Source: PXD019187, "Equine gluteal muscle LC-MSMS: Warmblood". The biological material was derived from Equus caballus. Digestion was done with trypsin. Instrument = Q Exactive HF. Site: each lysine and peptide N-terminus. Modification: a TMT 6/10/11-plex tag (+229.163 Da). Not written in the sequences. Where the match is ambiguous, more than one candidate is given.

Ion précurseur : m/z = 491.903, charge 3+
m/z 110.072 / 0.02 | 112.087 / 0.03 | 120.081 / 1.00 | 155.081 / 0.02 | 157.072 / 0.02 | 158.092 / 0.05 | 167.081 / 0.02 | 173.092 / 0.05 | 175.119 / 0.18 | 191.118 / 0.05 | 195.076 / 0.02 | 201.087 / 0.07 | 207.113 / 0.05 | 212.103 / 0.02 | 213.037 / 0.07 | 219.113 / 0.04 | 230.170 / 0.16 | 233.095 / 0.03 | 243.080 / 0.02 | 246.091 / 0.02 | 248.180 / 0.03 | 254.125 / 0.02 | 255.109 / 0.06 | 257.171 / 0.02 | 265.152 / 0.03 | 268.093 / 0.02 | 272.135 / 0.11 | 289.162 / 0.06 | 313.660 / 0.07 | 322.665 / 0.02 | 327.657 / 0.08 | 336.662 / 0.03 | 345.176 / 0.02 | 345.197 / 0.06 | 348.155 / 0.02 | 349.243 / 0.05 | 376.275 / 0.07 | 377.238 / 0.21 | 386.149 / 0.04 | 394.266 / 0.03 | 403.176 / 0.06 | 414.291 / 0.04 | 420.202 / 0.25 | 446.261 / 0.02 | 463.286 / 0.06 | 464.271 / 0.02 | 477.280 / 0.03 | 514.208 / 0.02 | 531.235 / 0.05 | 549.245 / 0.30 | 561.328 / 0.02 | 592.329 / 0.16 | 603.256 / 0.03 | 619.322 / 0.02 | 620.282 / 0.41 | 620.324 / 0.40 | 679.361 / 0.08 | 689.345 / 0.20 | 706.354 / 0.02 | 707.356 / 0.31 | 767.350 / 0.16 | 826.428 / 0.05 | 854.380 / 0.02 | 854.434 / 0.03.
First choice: FNESFAEMNR (confident, 99%)
PTMs: only the fixed ones
Explained intensity: 80%
Bonds covered: 8 of 9
Taxon: Equus caballus
Neutral mass: 1472.687 Da
Residues the ladder does not order: N2-E3
Assigned peaks:
  112.087 immonium R-NH3
  120.081 immonium F
  158.092 y1-NH3
  173.092 internal-AE-CO
  175.119 y1
  191.118 internal-FA-CO
  201.087 internal-AE
  219.113 internal-FA
  230.170 intact tag
  246.091 internal-MN
  272.135 y2-NH3
  289.162 y2
  348.155 internal-FAE
  349.243 a1
  377.238 b1
  403.176 y3-NH3
  420.202 y3
  463.286 a2
  531.235 y4-H2O
  549.245 y4
  592.329 a3
  603.256 y5-NH3
  620.282 y5
  620.324 b3
  679.361 a4
  689.345 b4-H2O
  707.356 b4
  767.350 y6
  854.380 y7